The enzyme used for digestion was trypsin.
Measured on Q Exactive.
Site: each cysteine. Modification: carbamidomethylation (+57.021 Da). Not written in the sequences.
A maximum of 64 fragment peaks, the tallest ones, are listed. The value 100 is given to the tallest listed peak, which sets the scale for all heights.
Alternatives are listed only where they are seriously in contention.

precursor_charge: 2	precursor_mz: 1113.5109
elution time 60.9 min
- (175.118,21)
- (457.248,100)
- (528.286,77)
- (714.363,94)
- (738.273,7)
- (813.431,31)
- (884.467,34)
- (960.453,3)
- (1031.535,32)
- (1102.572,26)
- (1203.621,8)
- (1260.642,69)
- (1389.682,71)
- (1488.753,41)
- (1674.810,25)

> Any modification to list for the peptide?
Yes: oxidation on M5.

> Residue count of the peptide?
Residues: 21.

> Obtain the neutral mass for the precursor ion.
By the relation M = (m/z − 1.00728) × 2, M is 2225.007 Da.

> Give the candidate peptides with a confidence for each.
1. YSGPM(+15.99)GEVEGTAFAVWAPNAR 90%

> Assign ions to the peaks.
y1 175.12, y4 457.25, y5 528.29, y6 714.36, b7 738.27, y7 813.43, y8 884.47, y9 1031.54, y10 1102.57, y11 1203.62, y12 1260.64, y13 1389.68, y14 1488.75, y16 1674.81

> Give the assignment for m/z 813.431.
Ion: y7. m/z: 813.431. Corresponds to the last 7 residues (VWAPNAR), charge 1+.

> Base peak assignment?
m/z 457.248 corresponds to y4, i.e. the last 4 residues (PNAR), charge 1+.

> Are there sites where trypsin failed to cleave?
It has none.